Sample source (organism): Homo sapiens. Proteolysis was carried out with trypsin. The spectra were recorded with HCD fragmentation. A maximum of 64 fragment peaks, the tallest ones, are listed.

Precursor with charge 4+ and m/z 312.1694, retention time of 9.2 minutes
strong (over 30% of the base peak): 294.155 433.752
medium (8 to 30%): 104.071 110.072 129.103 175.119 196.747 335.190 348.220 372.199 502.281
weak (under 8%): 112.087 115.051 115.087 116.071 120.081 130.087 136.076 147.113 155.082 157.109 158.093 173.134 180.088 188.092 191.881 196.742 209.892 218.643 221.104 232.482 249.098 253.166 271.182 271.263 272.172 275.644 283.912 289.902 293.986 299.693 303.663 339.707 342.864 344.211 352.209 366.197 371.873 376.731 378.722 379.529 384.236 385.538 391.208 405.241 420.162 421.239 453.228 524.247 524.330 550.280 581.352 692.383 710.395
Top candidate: GGQHGGGPGPLRR (confident)
Mods: none; Source protein: Zinc finger protein ZXDC (ZXDC, Q2QGD7); Residues: 14-26; Protein's organism: Homo sapiens; Observed mass: 1244.648 Da
Annotation:
H immonium	110.072
R-NH3 immonium	112.087
b2	115.051
y1-H2O	157.109
y1-NH3	158.093
y1	175.119
y6(3+)	232.482
y4(2+)	271.182
y5(2+)	299.693
y10(3+)	335.190
y6-NH3(2+)	339.707
y6(2+)	348.220
y7(2+)	376.731
y8(2+)	405.241
b5-NH3	420.162
y9(2+)	433.752
y10(2+)	502.281
y4-NH3	524.330
y5-NH3	581.352